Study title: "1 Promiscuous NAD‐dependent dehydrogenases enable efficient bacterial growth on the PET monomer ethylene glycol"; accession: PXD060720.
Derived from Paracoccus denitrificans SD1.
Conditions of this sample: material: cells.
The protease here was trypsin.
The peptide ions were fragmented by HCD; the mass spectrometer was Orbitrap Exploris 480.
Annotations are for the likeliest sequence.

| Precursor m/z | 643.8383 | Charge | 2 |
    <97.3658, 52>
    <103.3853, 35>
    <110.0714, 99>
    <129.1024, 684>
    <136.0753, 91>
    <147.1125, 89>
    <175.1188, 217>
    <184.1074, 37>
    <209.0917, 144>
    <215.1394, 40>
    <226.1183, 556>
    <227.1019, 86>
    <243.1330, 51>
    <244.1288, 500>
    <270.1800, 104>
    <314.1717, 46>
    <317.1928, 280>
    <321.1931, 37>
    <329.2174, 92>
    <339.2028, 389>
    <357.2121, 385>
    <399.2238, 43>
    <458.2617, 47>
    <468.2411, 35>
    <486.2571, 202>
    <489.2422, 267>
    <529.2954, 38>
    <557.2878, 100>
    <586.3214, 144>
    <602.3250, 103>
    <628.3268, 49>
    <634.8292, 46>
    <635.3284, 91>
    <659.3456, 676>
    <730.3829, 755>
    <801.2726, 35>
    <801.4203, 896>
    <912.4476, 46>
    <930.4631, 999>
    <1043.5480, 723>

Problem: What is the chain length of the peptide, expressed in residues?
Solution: A total of 13 residues.

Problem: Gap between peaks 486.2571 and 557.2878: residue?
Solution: Spacing 71.0307 -> alanine (A), residue mass 71.0371.

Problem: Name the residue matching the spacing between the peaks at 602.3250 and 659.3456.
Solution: The spacing of 57.0206 matches glycine (G), whose residue mass is 57.0215.

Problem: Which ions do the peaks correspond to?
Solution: 175.1188 y1 | 215.1394 internal-LE-CO | 226.1183 b2-H2O | 227.1019 b2-NH3 | 243.1330 internal-LE | 244.1288 b2 | 314.1717 internal-LEA | 317.1928 y3 | 329.2174 a3 | 339.2028 b3-H2O | 357.2121 b3 | 458.2617 a4 | 468.2411 b4-H2O | 486.2571 b4 | 489.2422 y5 | 529.2954 a5 | 557.2878 b5 | 586.3214 y12++ | 602.3250 y6 | 628.3268 b6 | 634.8292 precursor-H2O++ | 635.3284 precursor-NH3++ | 659.3456 y7 | 730.3829 y8 | 801.4203 y9 | 912.4476 y10-H2O | 930.4631 y10 | 1043.5480 y11

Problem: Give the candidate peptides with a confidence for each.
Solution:
- DKLEAAGLGDAAR - 99%

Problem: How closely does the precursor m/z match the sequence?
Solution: Taking 643.8386 as the calculated m/z, the error equals -0.5 ppm.

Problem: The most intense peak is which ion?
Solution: m/z: 930.4631 | Ion: y10 | Description: the last 10 residues (EAAGLGDAAR), charge 1+